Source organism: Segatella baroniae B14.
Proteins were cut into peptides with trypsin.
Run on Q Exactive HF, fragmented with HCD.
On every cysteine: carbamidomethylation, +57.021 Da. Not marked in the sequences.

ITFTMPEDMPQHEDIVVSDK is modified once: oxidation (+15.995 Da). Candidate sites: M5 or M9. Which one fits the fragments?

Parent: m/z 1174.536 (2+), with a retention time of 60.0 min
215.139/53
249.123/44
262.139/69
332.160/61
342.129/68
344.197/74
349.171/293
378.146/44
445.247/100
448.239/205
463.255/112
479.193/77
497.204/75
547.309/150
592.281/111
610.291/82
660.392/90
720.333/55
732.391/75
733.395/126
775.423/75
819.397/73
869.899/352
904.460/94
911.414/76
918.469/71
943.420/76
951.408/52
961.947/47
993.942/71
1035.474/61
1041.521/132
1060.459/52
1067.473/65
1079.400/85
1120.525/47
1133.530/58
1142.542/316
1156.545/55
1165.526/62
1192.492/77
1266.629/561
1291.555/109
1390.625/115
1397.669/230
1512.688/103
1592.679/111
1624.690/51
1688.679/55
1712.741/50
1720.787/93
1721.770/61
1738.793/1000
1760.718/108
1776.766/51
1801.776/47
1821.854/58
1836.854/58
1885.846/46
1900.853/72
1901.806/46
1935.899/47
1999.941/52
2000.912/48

With the modification at M5, the peptide reads ITFTM[Oxidation]PEDMPQHEDIVVSDK. Supporting ion data: y15++ at 869.899, y12+ at 1397.669 and y15+ at 1738.793. Fit: M5, not M9.

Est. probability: 0.99
Peak assignments: 262.139 is y2+ +DK, 349.171 is y3+ +S, 448.239 is y4+ +V, 547.309 is y5+ +V, 660.392 is y6+ +I, 775.423 is y7+ +D, 904.460 is y8+ +E, 1041.521 is y9+ +H, 1266.629 is y11+ +PQ, 1397.669 is y12+ +M, 1512.688 is y13+ +D, 1738.793 is y15+ +PE, 869.899 is y15++, 1885.846 is y16+ +M[Oxidation], 943.420 is y16++, 993.942 is y17++ +T, 1067.473 is y18++ +F, 215.139 is b2+ +IT, 463.255 is b4+ +FT, 610.291 is b5+ +M[Oxidation], 951.408 is b8+ +PED, 1688.679 is b14+, 1801.776 is b15+ +I, 1900.853 is b16+ +V, 1720.787 is y15-H2O+, 1721.770 is y15-NH3+, 911.414 is y16-CH4SO++, 961.947 is y17-CH4SO++, 1035.474 is y18-CH4SO++, 344.197 is b3-H2O+, 445.247 is b4-H2O+, 592.281 is b5-H2O+, 1624.690 is b14-CH4SO+, 1836.854 is b16-CH4SO+, 1142.542 is prec-CH4SO++, 1165.526 is prec-H2O++, 249.123 is internal TF, 342.129 is internal PED, 497.204 is internal TFTM[Oxidation], 720.333 is internal PQHEDI